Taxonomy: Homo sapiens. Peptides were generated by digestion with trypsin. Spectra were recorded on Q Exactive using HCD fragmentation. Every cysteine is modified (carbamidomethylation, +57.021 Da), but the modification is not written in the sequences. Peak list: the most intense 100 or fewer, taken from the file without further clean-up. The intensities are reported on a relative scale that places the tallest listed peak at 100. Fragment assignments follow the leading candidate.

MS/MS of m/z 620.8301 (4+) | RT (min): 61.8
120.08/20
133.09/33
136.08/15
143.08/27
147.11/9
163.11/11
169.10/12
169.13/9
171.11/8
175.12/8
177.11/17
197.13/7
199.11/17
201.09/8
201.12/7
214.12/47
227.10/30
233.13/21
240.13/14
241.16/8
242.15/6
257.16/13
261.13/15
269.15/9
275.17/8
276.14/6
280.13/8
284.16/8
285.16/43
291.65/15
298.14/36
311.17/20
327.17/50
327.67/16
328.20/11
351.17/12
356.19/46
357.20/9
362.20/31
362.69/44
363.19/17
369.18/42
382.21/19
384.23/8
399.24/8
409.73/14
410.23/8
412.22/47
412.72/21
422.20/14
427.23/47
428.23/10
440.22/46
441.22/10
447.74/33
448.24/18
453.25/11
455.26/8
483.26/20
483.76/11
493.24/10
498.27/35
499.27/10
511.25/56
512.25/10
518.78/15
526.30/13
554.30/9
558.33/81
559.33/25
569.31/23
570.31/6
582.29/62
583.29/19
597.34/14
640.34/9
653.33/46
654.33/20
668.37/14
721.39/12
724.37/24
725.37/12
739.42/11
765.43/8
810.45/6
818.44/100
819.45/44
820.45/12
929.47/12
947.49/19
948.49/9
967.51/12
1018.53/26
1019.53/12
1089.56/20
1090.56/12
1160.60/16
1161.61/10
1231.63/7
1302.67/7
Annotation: [(147.11, "y1 +K"), (275.17, "y3 +GA"), (362.20, "y4 +S"), (558.33, "y6 +PV"), (721.39, "y7 +Y"), (818.44, "y8 +P"), (409.73, "y8^2"), (947.49, "y9 +E"), (1018.53, "y10 +A"), (1089.56, "y11 +A"), (1160.60, "y12 +A"), (1231.63, "y13 +A"), (1302.67, "y14 +A"), (227.10, "b2 +(+26.02)-EA"), (298.14, "b3 +A"), (369.18, "b4 +A"), (440.22, "b5 +A"), (511.25, "b6 +A"), (582.29, "b7 +A"), (653.33, "b8 +A"), (724.37, "b9 +A"), (201.12, "y2-17"), (257.16, "y3-18"), (929.47, "y9-18"), (280.13, "b3-18"), (351.17, "b4-18"), (422.20, "b5-18"), (493.24, "b6-18"), (199.11, "a2"), (412.22, "a5"), (483.26, "a6"), (554.30, "a7"), (143.08, "internal AA"), (169.13, "internal PV-28"), (171.11, "internal AV"), (197.13, "internal PV"), (201.09, "internal AE"), (214.12, "internal AAA"), (233.13, "internal PY-28"), (242.15, "internal AAV"), (261.13, "internal PY"), (284.16, "internal PVS"), (285.16, "internal AAAA"), (136.08, "Y immonium"), (410.23, "y8^2 13C"), (441.22, "b5 13C"), (512.25, "b6 13C"), (559.33, "y6 13C"), (583.29, "b7 13C"), (654.33, "b8 13C"), (725.37, "b9 13C"), (819.45, "y8 13C"), (820.45, "y8 13C2"), (948.49, "y9 13C"), (1019.53, "y10 13C"), (1090.56, "y11 13C"), (1161.61, "y12 13C")]
Top hit: (+26.02)-EAAAAAAAAVAAAAAAAAAAEPYPVSGAK (0.90)
Modified residues: an acetaldehyde adduct on the N-terminus; Calculated monoisotopic mass: 2479.2707 Da; Matched intensity: 63%; Bonds covered: 20 of 28; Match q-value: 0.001; Protein's organism: Homo sapiens